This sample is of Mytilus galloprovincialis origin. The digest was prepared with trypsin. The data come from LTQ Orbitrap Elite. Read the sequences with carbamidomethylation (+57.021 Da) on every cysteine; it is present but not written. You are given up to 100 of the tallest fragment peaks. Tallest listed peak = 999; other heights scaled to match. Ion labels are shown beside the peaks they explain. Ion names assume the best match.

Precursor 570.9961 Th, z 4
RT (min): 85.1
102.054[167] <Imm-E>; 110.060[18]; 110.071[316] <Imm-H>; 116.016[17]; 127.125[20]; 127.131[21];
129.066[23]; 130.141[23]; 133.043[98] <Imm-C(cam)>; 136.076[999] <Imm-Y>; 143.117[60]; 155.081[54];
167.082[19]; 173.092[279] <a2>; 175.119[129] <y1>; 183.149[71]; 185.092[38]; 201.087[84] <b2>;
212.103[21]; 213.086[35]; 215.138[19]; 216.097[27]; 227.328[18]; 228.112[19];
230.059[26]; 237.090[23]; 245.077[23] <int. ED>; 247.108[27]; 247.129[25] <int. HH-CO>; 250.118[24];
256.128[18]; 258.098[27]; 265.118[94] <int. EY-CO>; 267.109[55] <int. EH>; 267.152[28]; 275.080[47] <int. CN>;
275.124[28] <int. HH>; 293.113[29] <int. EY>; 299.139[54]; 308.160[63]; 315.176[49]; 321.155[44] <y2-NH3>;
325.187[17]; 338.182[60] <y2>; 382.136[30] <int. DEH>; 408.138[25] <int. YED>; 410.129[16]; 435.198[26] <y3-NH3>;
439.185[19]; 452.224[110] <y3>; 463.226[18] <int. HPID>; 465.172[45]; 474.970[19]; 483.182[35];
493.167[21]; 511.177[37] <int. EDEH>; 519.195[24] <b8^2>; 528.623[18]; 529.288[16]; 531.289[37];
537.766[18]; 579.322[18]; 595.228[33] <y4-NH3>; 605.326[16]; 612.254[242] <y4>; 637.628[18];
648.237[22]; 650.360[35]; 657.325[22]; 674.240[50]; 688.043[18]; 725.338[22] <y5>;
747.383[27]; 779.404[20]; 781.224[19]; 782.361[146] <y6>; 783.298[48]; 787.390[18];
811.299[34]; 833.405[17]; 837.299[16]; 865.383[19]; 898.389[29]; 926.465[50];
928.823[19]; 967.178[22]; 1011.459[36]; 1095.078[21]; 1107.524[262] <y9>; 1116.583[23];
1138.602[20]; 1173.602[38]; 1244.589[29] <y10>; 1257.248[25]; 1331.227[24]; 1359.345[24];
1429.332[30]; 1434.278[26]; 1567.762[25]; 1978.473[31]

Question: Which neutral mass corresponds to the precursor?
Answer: In daltons, 2279.955, from (m/z − 1.00728) × 4.

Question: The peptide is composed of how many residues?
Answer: Length: 18 residues.

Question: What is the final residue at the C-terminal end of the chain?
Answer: R, that is, arginine.

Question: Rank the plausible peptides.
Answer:
  AEYYEDEHHPIDGICNYR [confident]

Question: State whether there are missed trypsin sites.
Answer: The peptide contains none.

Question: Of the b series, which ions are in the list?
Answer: b2 and b8.